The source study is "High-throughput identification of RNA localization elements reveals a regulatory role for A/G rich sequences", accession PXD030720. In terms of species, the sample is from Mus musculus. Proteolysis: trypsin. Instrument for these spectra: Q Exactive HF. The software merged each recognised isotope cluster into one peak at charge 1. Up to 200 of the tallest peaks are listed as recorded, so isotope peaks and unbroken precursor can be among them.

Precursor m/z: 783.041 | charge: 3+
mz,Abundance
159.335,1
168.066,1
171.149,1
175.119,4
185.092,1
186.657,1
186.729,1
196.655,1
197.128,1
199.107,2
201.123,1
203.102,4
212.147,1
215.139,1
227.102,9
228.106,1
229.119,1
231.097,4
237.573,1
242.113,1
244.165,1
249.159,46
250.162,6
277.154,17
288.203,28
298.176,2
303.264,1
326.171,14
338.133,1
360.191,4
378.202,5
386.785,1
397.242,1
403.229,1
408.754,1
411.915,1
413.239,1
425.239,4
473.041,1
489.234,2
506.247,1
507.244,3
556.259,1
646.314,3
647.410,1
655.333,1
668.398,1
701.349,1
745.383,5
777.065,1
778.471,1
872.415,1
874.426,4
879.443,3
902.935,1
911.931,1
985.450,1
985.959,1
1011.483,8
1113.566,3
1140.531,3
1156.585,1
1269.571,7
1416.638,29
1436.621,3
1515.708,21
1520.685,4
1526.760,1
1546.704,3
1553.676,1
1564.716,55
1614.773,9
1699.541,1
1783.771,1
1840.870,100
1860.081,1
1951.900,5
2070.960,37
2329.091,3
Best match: YITEPEVVFEEHEVNEDIR
Estimated probability: 99%
Runners-up: none
Modifications: none; Monoisotopic mass: 2346.1016 Da; Species: Mus musculus; Neutral mass: 2346.101 Da; Order not fixed by the main ion series: Y1-I2, N15-E16
Assignments: 175.119 (y1), 197.128 (int IT-18), 199.107 (int EP-28), 201.123 (int EV-28), 203.102 (int TE-28), 215.139 (int IT), 227.102 (int EP), 228.106 (int EP M+1), 229.119 (int EV), 231.097 (int TE), 249.159 (a2), 250.162 (a2 M+1), 277.154 (b2), 288.203 (y2), 326.171 (int PEV), 360.191 (b3-18), 378.202 (b3), 403.229 (y3), 425.239 (int PEVV), 489.234 (b4-18), 506.247 (y8^2), 507.244 (b4), 646.314 (y5), 701.349 (int PEVVFE), 745.383 (y6), 872.415 (y14^2), 874.426 (y7), 911.931 (y15-18^2), 1011.483 (y8), 1140.531 (y9), 1269.571 (y10), 1416.638 (y11), 1515.708 (y12), 1614.773 (y13), 1840.870 (y15), 1951.900 (y16-18), 2070.960 (y17)